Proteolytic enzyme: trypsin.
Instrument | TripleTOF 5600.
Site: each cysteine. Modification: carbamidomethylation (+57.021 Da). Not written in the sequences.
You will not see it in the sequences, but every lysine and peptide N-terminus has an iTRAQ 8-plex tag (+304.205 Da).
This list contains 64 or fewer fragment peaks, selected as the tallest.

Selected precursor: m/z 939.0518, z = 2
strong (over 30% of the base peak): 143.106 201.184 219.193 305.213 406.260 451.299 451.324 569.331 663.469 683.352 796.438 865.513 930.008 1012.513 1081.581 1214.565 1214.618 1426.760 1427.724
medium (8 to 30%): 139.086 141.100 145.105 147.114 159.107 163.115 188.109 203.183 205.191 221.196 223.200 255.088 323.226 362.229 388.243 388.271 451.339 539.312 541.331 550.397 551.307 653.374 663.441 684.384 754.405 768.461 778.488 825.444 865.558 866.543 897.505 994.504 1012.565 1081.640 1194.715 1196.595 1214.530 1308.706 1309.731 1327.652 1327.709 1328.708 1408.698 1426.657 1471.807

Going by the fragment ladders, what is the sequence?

The neutral mass calculated from the precursor m/z 939.0518 and charge 2+ is 1876.089 Da.

y ladder from the C-terminus, baseline water + proton = 19.018:
y1 451.324: +432.306 = K(+304.21)
y2 550.397: +99.073 = V
y3 663.469: +113.072 = L/I
y4 778.488: +115.019 = D
y5 865.513: +87.025 = S
y? 1308.706: +443.193 = an unassigned stretch
Final y -> MH+: 568.39 = an unassigned stretch

Starting from a proton (1.007), the b series reads from the N-terminus:
b1 406.260: +405.253 = T with the terminal +304.21
b2 569.331: +163.071 = Y
b? 897.505: +328.174 = an unassigned stretch
b? 1012.513: +115.008 = D
b? 1214.565: +202.052 = tentatively D + S, order unknown
b? 1327.652: +113.087 = L/I
From the last b ion up to MH+ less water: 531.43 = an unassigned stretch

Together the steps give TY[328.174 Da]DSDLVK, with each open stretch written as its mass. L is written for L/I.

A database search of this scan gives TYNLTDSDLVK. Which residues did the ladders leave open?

328.174 Da is NLT, whose residues add up to 328.175.
Peptide mass: 1876.040 Da (calculated).

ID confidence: very strong, 99%
Explained peaks: intact tag (305.21) | b1 (406.26) | y1 (451.32) | a2 (541.33) | y2 (550.40) | b2-H2O (551.31) | b2 (569.33) | y3 (663.47) | y4 (778.49) | b4 (796.44) | y5 (865.51) | b5 (897.51) | prec-H2O++ (930.01) | b6-H2O (994.50) | b6 (1012.51) | b8-H2O (1196.60) | b8 (1214.57) | y9 (1308.71) | b9 (1327.65) | b10-H2O (1408.70) | b10 (1426.76) | y10 (1471.81)